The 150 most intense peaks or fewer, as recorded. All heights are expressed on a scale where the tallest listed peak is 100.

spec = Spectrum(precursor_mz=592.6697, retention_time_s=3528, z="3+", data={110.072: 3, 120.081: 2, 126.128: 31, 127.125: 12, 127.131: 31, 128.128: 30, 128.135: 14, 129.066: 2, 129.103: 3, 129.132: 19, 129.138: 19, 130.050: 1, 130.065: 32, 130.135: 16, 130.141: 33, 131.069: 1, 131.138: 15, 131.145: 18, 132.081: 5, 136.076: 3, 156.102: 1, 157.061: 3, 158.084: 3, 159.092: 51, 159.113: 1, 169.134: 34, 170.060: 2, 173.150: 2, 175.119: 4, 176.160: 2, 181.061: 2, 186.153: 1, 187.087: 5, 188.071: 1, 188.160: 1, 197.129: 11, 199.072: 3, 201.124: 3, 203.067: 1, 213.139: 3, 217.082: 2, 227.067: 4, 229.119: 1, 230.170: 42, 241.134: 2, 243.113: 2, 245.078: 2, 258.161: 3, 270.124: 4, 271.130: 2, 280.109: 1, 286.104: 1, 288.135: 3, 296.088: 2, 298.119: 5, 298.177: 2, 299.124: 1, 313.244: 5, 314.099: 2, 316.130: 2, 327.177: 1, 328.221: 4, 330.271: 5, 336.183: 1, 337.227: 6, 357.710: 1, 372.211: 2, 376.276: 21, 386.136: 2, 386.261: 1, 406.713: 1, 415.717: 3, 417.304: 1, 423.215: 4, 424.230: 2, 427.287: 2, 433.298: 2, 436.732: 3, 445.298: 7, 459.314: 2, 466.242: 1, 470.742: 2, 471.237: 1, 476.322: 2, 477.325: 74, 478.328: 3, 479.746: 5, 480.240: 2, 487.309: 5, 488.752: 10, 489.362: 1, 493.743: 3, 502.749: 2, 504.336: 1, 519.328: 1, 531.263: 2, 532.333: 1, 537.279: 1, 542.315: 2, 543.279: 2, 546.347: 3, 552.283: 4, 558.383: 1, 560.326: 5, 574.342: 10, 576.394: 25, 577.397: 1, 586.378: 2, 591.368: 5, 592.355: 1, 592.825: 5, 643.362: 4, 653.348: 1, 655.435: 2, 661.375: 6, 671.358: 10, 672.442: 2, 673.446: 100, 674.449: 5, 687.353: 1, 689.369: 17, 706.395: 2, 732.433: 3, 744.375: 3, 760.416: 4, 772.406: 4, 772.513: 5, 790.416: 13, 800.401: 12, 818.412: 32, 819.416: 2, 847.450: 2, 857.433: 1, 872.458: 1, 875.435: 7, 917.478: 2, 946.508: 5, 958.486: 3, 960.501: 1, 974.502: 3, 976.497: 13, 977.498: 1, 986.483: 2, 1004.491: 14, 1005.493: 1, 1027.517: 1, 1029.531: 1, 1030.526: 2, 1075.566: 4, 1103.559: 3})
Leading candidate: EDSK[+229.1629]EWVPVTK[+229.1629]
Confidence in the match: near certain
Lower-ranked matches: none found
PTMs: a TMT 6/10/11-plex tag on K4 and a TMT 6/10/11-plex tag on K11; Chemical formula: C75[13C]8H132N16[15N]2O24; Monoisotopic mass: 1774.9871 Da; Precursor error: +0.1 ppm; Backbone bonds with an ion: 8 of 10; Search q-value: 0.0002; Neutral mass: 1774.987 Da; Order taken from the database: E1-D2, S3-K4
Fragment ions: reporter ion (126.13); reporter ion (127.13); reporter ion (127.13); reporter ion (128.13); reporter ion (128.14); reporter ion (129.13); reporter ion (129.14); reporter ion (130.14); reporter ion (130.14); reporter ion (131.14); reporter ion (131.15); imm W (159.09); internal-VP-CO (169.13); internal-VP (197.13); internal-VT (201.12); internal-DS (203.07); a2+ (217.08); b2-H2O+ (227.07); cleaved tag (230.17); b2+ (245.08); internal-EW-CO (288.14); internal-EW-H2O (298.12); internal-PVT (298.18); internal-EW-H2O M+1 (299.12); b3-H2O+ (314.10); internal-EW (316.13); y4-H2O++ (328.22); b4-H2O++ (336.18); y4++ (337.23); y1+ (376.28); internal-SK[+229.1629]-CO (417.30); internal-SK[+229.1629]-H2O (427.29); internal-SK[+229.1629] (445.30); y2-H2O+ (459.31); y2+ (477.33); y2+ M+1 (478.33); internal-K[+229.1629]E (487.31); b6-H2O++ (493.74); b6++ (502.75); internal-DSK[+229.1629]-H2O (542.32); b7-H2O++ (543.28); b7++ (552.28); y3-H2O+ (558.38); internal-DSK[+229.1629] (560.33); internal-SK[+229.1629]E (574.34); y3+ (576.39); y3+ M+1 (577.40); y4-H2O+ (655.44); a4+ (661.38); b4-H2O+ (671.36); y4+ (673.45); y4+ M+1 (674.45); b4+ (689.37); internal-SK[+229.1629]EW (760.42); y5+ (772.51); a5+ (790.42); b5-H2O+ (800.40); b5+ (818.41); b5+ M+1 (819.42); a6+ (976.50); a6+ M+1 (977.50); b6-H2O+ (986.48); b6+ (1004.49); b6+ M+1 (1005.49); a7+ (1075.57); b7+ (1103.56)

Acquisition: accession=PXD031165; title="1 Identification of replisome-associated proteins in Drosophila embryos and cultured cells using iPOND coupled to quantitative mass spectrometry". The sample was sourced from Drosophila melanogaster. Recorded for this sample: extract: iPOND streptavidin pull-down of EdU-labelled nascent chromatin; multiplexed conditions: EdU pulse and thymidine chase replicates. Protease: trypsin. Ions fragmented via HCD.